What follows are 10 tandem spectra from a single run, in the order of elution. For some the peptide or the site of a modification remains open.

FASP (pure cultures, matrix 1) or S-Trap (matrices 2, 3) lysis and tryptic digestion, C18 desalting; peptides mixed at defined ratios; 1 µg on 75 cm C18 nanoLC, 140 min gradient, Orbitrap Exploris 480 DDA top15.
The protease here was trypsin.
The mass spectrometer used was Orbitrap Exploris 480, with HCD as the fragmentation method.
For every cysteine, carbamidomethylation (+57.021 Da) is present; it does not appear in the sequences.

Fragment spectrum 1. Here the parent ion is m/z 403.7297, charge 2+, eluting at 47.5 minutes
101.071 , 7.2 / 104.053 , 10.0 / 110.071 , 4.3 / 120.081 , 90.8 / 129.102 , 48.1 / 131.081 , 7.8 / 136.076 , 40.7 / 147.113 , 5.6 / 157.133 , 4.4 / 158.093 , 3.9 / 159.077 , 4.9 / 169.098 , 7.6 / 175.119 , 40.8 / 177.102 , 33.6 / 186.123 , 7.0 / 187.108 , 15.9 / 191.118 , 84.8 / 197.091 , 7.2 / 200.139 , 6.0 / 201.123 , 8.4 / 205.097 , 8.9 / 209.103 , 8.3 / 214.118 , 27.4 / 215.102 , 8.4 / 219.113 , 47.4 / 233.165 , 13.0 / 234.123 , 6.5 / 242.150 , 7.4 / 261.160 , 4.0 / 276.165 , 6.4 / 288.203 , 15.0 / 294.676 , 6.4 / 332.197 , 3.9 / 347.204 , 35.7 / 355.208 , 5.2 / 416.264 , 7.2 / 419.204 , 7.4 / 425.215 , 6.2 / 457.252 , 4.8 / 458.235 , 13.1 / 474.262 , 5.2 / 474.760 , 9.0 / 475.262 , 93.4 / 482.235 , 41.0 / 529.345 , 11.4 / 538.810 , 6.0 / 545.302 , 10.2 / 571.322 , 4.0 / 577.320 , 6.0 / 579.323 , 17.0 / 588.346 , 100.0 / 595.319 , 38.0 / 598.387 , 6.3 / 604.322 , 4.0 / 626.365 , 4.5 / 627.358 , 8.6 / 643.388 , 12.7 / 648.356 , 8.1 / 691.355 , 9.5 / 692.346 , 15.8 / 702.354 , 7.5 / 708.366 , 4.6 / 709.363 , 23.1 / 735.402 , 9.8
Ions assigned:
175.119,y1 +R
276.165,y2 +T
347.204,y3 +A
475.262,y4 +Q
588.346,y5 +I
294.676,y5(2+)
219.113,b2 +AF
332.197,b3 +I
158.093,y1-NH3
457.252,y4-H2O
458.235,y4-NH3
571.322,y5-NH3
191.118,a2
233.165,internal FI-CO
242.150,internal IQ
261.160,internal FI
101.071,Imm-Q
120.081,Imm-F
Sequence: AFIQATR
Est. probability: 99%
Probable co-eluting peptide: VNIGSYR, charge 2, m/z 404.72; its peaks: b2 214.118, y3 425.215, y4 482.235, y5 595.319, y6 709.363

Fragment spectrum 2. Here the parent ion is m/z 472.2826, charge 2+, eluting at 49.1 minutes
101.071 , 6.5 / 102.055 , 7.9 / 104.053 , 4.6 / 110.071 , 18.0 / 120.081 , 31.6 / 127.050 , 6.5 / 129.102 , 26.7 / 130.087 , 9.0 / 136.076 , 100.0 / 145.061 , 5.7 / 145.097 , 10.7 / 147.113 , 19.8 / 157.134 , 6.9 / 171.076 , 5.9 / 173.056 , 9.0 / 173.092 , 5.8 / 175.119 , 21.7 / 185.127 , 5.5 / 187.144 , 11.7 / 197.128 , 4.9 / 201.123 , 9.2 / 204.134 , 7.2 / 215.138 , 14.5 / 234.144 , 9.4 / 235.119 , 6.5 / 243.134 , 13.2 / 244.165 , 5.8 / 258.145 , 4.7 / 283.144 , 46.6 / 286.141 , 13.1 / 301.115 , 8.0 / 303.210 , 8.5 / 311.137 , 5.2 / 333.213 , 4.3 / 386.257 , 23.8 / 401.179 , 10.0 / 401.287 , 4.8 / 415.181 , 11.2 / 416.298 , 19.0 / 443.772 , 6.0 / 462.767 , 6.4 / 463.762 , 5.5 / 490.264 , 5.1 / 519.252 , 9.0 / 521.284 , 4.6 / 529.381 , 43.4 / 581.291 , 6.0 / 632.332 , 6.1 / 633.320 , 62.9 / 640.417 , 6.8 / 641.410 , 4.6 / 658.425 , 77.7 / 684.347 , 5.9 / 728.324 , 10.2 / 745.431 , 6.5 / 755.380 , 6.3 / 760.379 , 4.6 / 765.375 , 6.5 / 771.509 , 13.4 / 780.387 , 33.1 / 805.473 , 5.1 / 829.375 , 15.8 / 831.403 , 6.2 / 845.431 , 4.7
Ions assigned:
147.113,y1 +K
416.298,y3 +LR
529.381,y4 +I
658.425,y5 +E
771.509,y6 +I
386.257,y6(2+)
443.772,y7(2+) +D
173.056,b2 +GD
286.141,b3 +I
415.181,b4 +E
129.102,y1-H2O
130.087,y1-NH3
640.417,y5-H2O
145.061,a2
258.145,a3
102.055,Imm-E
Sequence: GDIEILRK
Est. probability: 50%
Next best: GDLEILRK - 50%

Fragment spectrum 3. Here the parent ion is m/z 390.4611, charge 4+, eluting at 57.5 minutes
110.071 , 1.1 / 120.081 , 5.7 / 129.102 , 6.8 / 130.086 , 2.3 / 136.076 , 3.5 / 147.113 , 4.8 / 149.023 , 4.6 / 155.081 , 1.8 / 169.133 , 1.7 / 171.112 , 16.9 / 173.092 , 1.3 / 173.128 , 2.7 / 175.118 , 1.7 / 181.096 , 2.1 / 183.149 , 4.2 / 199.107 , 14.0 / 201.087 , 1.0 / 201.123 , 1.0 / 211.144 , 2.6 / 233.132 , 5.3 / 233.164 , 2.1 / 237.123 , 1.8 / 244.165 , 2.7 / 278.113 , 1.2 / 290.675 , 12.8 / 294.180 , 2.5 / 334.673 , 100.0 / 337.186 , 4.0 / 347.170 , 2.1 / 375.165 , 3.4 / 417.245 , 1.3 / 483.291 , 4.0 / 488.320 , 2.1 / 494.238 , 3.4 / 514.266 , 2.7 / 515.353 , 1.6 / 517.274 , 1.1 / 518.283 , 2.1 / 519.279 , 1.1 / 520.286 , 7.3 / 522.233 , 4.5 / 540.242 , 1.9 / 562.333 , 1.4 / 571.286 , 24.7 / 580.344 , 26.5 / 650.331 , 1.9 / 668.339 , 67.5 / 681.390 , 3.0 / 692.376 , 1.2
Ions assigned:
175.118,y1 +R
417.245,y3 +LE
173.092,b2 +TA
514.266,y8-H2O(2+)
155.081,b2-H2O
110.071,Imm-H
120.081,Imm-F
Sequence: TAEVLKEHSFLER
Est. probability: 90%

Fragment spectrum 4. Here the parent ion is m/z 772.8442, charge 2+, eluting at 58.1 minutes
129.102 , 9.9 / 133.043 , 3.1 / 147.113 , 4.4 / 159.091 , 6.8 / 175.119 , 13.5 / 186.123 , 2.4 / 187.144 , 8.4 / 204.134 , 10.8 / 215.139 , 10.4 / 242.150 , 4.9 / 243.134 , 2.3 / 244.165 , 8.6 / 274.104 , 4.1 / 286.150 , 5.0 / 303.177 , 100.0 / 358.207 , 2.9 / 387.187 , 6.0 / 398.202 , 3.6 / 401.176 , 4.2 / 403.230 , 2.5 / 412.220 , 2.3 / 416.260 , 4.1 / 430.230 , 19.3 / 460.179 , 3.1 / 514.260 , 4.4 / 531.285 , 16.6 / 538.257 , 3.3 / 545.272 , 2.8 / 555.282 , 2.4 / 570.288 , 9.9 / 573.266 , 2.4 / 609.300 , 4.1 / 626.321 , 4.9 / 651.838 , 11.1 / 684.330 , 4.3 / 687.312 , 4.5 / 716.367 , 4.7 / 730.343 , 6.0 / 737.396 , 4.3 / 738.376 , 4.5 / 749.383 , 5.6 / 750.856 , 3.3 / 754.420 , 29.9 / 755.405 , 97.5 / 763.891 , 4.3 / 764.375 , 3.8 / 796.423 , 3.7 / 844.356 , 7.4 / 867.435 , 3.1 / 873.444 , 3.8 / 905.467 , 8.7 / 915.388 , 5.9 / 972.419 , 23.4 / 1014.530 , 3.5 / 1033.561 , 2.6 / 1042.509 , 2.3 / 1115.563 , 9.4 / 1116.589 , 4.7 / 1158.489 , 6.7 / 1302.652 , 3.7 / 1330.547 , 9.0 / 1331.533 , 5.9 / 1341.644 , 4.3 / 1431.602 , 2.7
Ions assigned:
147.113,y1 +K
244.165,y2 +P
358.207,y3 +N
570.288,y5 +PD
684.330,y6 +N
844.356,y7 +C
972.419,y9 +GA
1158.489,y10 +W
1330.547,y12 +GD
1431.602,y13 +T
215.139,b2 +IT
387.187,b4 +GD
573.266,b5 +W
129.102,y1-H2O
187.144,a2
545.272,a5
274.104,internal TGD
460.179,internal TGDW
133.043,Imm-C(cam)
159.091,Imm-W
Sequence: ITGDWGACNPDNPK
Est. probability: 99%
Probable co-eluting peptide: IEGPDKGVAFTPEGK, charge 2, m/z 772.90; its peaks: y2 204.134, b2 243.134, y4 430.230, y7 749.383, b8 796.423, y9 905.467, b10 1014.530, y10 1033.561

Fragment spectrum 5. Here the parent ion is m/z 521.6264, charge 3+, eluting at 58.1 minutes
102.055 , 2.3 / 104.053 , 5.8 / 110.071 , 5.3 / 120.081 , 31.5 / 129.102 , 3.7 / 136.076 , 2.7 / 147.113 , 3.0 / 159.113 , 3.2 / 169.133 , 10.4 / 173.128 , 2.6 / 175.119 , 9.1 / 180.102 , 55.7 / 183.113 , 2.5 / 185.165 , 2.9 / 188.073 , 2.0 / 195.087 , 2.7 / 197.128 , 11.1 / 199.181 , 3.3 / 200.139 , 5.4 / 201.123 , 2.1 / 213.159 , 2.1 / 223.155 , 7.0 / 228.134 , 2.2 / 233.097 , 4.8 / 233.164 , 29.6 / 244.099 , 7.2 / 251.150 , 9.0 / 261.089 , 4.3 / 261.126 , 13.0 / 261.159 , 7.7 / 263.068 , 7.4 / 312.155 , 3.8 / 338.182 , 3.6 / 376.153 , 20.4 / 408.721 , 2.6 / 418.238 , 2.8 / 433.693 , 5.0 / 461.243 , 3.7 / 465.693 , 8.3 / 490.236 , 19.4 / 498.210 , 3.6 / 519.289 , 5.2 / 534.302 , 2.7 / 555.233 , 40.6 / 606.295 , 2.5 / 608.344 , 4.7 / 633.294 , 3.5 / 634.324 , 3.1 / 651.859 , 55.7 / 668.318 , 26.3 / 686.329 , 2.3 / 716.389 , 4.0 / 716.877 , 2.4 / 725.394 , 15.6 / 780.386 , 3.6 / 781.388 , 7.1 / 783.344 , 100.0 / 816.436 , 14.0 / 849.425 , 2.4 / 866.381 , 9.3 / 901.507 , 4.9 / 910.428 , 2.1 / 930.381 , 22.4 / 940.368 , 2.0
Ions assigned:
175.119,y1 +R
418.238,y4 +TAA
519.289,y5 +T
901.507,y9
608.344,y12(2+) +SAR
651.859,y13(2+) +S
725.394,y14(2+) +F
261.159,b2 +LF
716.389,y14-H2O(2+)
716.877,y14-NH3(2+)
233.164,a2
120.081,Imm-F
Sequence: LFSSARPSVVTTAAR
Est. probability: 99%
Probable co-eluting peptide: LM(+15.99)DIGCYR, charge 2, m/z 522.24; its peaks: b2 261.126, y2 338.182, b3 376.153, y3 498.210, y4 555.233, y5 668.318, y6 783.344, y7 930.381

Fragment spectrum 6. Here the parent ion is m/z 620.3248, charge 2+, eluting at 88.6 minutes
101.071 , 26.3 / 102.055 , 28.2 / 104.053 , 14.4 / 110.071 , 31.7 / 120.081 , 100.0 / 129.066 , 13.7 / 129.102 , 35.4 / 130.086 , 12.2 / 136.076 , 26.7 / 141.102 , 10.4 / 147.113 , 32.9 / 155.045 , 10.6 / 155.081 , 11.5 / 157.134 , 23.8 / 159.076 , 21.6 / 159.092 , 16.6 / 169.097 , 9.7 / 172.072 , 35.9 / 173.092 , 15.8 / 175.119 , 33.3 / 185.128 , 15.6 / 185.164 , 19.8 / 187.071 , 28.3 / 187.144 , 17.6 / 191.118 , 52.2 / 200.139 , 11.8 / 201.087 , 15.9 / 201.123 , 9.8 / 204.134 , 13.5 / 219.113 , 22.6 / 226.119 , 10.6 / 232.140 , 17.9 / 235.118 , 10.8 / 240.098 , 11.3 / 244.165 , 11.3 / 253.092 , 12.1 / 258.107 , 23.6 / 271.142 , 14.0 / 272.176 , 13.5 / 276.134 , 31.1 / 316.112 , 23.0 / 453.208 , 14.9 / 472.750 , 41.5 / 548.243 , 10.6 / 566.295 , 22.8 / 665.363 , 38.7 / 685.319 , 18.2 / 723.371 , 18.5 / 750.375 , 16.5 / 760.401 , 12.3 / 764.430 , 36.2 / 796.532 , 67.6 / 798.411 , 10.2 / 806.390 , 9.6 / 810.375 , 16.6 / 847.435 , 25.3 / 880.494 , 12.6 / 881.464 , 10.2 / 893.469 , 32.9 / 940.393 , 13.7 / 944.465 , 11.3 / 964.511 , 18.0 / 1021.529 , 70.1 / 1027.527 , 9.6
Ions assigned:
175.119,y1 +R
453.208,y3 +YD
566.295,y4 +L
665.363,y5 +V
764.430,y6 +V
893.469,y7 +E
964.511,y8 +A
1021.529,y9 +G
219.113,b2 +AF
276.134,b3 +G
191.118,a2
240.098,internal GAE-H2O
258.107,internal GAE
102.055,Imm-E
120.081,Imm-F
136.076,Imm-Y
Sequence: AFGAEVVLYDR
Est. probability: 99%

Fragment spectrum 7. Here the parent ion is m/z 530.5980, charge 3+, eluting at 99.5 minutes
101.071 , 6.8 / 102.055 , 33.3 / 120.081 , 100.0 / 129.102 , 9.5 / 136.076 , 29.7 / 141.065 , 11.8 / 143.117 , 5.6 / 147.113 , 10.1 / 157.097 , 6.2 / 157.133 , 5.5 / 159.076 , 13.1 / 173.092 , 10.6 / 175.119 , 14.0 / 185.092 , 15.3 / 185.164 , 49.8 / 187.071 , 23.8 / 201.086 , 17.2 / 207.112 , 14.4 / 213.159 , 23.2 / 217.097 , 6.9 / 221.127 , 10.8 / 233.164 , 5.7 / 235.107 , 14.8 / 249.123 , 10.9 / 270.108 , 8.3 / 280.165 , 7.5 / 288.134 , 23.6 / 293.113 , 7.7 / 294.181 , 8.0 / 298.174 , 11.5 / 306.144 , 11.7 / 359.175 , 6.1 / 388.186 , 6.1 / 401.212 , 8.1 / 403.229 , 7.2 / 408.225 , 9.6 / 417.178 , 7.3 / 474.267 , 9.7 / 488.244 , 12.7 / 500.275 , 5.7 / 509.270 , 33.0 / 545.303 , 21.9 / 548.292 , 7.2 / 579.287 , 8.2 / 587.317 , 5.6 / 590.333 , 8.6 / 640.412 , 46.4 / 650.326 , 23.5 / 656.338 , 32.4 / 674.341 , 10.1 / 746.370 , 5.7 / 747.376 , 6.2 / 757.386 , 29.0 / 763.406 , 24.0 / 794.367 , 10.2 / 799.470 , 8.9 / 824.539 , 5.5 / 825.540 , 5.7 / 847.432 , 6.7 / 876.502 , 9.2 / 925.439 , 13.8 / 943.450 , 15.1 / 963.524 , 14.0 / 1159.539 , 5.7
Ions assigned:
147.113,y1 +K
294.181,y2 +F
408.225,y3 +N
509.270,y4 +T
656.338,y5 +F
757.386,y6 +T
943.450,y8 +GE
213.159,b2 +IV
500.275,b5 +AES
129.102,y1-H2O
925.439,y8-H2O
1159.539,y10-H2O
185.164,a2
102.055,Imm-E
120.081,Imm-F
Sequence: IVAESFGETFTNFK
Est. probability: 99%

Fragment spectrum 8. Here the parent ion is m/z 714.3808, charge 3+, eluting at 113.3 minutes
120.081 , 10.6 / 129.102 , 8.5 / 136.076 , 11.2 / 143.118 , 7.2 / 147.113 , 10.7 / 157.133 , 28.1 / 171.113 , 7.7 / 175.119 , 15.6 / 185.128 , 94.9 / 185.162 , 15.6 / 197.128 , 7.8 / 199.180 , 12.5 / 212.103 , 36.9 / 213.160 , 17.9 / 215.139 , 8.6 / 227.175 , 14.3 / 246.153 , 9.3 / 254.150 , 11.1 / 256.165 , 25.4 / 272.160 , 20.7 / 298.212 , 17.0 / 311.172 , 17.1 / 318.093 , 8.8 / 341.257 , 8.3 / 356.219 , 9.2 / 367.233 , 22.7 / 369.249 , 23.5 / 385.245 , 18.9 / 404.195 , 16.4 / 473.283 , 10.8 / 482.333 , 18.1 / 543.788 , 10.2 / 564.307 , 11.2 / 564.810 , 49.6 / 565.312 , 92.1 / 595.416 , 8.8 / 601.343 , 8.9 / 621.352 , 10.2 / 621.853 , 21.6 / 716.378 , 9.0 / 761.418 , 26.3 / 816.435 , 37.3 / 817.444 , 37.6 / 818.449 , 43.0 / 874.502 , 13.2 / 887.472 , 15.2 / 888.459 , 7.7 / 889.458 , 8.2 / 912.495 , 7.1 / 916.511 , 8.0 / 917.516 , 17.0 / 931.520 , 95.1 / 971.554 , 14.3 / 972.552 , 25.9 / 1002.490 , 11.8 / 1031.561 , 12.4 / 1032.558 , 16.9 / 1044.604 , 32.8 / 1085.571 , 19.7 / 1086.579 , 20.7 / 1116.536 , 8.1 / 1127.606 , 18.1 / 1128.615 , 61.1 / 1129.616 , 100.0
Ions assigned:
175.119,y1 +R
246.153,y2 +A
473.283,y4 +NL
601.343,y5 +Q
816.435,y7 +TN
887.472,y8 +A
1002.490,y9 +D
1116.536,y10 +N
185.128,b2 +LA
256.165,b3 +A
369.249,b4 +L
482.333,b5 +L
595.416,b6 +L
912.495,b9 +SDD
157.133,a2
341.257,a4
298.212,internal ALL
318.093,internal SDD
817.444,y7 iso1
Sequence: LAALLLSDDLNDATNQNLAR
Est. probability: 99%

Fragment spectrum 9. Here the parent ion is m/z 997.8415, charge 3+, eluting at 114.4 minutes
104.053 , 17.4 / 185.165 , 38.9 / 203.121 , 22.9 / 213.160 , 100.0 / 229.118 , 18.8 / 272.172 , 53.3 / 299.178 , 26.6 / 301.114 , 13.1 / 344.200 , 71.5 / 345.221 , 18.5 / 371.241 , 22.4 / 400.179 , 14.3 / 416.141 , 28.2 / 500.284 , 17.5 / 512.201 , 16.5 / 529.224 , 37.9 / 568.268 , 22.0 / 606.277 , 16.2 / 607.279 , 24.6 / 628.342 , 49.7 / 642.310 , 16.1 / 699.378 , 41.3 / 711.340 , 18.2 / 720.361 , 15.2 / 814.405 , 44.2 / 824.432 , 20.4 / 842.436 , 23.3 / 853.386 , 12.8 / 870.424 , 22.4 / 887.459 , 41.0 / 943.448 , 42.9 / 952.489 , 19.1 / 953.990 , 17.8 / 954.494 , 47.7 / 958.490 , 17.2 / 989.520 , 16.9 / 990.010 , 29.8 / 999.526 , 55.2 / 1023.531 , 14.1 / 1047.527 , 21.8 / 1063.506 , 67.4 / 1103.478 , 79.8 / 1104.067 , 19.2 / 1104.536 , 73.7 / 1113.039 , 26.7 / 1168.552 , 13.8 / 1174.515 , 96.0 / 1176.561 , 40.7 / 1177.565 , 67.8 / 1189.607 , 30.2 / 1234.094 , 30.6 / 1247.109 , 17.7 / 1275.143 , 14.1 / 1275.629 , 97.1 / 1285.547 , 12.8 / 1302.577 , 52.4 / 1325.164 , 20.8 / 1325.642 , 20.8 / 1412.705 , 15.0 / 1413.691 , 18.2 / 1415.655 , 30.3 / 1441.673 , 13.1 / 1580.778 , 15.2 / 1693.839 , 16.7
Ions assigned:
345.221,y3 +IGR
887.459,y9
958.490,y10 +A
1176.561,y12 +SM
1275.629,y13 +V
1412.705,y14 +H
953.990,y20(2+)
989.520,y21(2+) +A
1104.067,y23(2+) +ND
1275.143,y27(2+)
213.160,b2 +VL
344.200,b3 +M
500.284,b5 +VG
870.424,y9-NH3
185.165,a2
301.114,internal NDA
400.179,internal DGIN
104.053,Imm-M
Sequence: VLMVGDGINDAPALAAAHVSMAPATASDIGR
Est. probability: 90%

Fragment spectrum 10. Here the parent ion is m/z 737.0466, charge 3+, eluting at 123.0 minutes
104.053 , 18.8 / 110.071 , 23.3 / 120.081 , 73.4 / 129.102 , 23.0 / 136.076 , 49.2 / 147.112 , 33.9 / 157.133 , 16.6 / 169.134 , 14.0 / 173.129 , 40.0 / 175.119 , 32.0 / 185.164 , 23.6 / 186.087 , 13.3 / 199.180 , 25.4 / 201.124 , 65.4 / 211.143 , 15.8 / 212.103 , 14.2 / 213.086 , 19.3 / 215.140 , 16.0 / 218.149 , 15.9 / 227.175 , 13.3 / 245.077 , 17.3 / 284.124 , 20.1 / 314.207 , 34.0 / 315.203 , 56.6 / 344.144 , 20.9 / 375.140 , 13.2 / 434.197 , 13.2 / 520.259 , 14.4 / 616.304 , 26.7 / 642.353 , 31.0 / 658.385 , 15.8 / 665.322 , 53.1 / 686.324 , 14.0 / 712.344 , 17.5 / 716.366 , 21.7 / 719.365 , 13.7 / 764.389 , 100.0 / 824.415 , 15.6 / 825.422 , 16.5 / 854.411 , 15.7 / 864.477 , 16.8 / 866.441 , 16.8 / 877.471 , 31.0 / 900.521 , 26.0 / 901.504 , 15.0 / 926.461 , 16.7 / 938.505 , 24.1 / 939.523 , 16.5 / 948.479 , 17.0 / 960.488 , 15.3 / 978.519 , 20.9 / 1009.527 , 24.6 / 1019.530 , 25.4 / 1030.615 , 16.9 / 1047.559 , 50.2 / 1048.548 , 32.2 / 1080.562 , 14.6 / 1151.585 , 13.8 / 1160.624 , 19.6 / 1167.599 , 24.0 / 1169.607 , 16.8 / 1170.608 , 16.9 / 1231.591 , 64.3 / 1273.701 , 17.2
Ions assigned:
175.119,y1 +R
948.479,y8
1019.530,y9 +A
1231.591,y11 +PD
616.304,y11(2+)
665.322,b6
764.389,b7 +V
877.471,b8 +L
978.519,b9 +T
1167.599,y11-CH4SO
284.124,internal PDA
314.207,internal VLT
344.144,internal DDL
104.053,Imm-M
110.071,Imm-H
Sequence: HDLIDAVLTPDADDLLM(+15.99)VAR
Est. probability: 90%